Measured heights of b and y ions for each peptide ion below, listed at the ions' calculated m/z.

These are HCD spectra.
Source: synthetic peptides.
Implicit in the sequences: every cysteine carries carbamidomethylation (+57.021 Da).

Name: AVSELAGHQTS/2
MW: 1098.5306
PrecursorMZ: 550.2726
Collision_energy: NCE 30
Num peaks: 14
106.0499 6 y1
171.1128 67 b2
258.1448 11 b3
335.1561 10 y3
387.1874 18 b4
465.2198 8 y9 2+
472.2150 12 y4
500.2715 7 b5
529.2365 29 y5
600.2736 56 y6
713.3577 43 y7
842.4003 12 y8
893.4476 7 b9
929.4323 100 y9

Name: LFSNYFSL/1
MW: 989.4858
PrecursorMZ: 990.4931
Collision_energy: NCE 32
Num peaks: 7
219.1339 25 y2
261.1598 100 b2
348.1918 44 b3
366.2024 15 y3
462.2347 36 b4
625.2980 82 b5
772.3665 10 b6

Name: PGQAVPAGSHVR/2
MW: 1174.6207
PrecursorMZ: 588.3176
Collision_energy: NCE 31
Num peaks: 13
155.0815 2 b2
175.1190 2 y1
283.1401 20 b3
354.1772 33 b4
362.1985 2 y7 2+
453.2456 17 b5
555.2997 2 y5
626.3369 2 y6
723.3896 100 y7
822.4581 10 y8
893.4952 10 y9
1021.5538 1 y10
1078.5752 3 y11

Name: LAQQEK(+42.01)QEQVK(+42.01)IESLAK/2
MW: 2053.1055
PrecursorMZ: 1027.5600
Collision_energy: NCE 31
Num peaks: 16
147.1128 41 y1
218.1499 59 y2
331.2340 23 y3
418.2660 100 y4
547.3086 74 y5
660.3926 46 y6
697.8674 20 b11 2+
830.4982 76 y7
868.4523 17 b7
929.5666 19 y8
997.4949 23 b8
1057.6252 36 y9
1125.5535 19 b9
1186.6677 43 y10
1224.6219 54 b10
1314.7263 76 y11

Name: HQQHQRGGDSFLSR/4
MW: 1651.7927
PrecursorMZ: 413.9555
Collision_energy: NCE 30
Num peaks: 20
175.1190 23 y1
188.1212 4 y3 2+
261.6554 2 y4 2+
262.1510 81 y2
266.1248 17 b2
348.8288 22 b9 3+
375.2350 100 y3
377.8395 8 b10 3+
394.1833 3 b3
408.2046 3 b6 2+
420.5462 2 y11 3+
465.2261 4 b8 2+
522.3035 15 y4
522.7396 70 b9 2+
531.2422 4 b4
561.7861 9 y10 2+
566.2556 59 b10 2+
609.3355 6 y5
630.3156 2 y11 2+
639.7898 13 b11 2+

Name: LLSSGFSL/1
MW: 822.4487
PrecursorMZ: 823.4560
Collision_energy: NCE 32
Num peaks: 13
132.1019 5 y1
219.1339 100 y2
227.1754 91 b2
314.2074 47 b3
366.2024 31 y3
401.2395 6 b4
423.2238 13 y4
458.2609 34 b5
510.2558 25 y5
597.2878 37 y6
605.3293 37 b6
692.3614 22 b7
710.3719 13 y7

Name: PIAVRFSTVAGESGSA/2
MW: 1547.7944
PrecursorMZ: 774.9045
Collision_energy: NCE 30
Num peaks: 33
177.0870 61 y2
211.1441 47 b2
234.1084 19 y3
282.1812 30 b3
321.1405 43 y4
381.2496 8 b4
436.7531 16 b8 2+
450.1831 6 y5
486.2873 24 b9 2+
507.2045 24 y6
521.8058 30 b10 2+
537.3508 20 b5
550.3166 27 b11 2+
578.2416 32 y7
614.8379 59 b12 2+
658.3539 22 b13 2+
677.3101 4 y8
684.4191 10 b6
686.8646 10 b14 2+
730.3806 9 b15 2+
771.4512 19 b7
778.3577 2 y9
872.4988 32 b8
971.5673 100 b9
1042.6044 95 b10
1099.6259 41 b11
1168.5593 11 y12
1228.6685 80 b12
1267.6277 11 y13
1315.7004 18 b13
1338.6648 35 y14
1372.7219 16 b14
1451.7489 5 y15

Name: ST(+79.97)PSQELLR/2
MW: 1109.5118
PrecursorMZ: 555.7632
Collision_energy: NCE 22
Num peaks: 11
175.1190 5 y1
269.0533 39 b2
288.2030 4 y2
401.2871 4 y3
421.7402 100 y7 2+
453.1381 1 b4
512.2472 1 y8 2+
530.3297 6 y4
658.3882 5 y5
745.4203 5 y6
842.4730 67 y7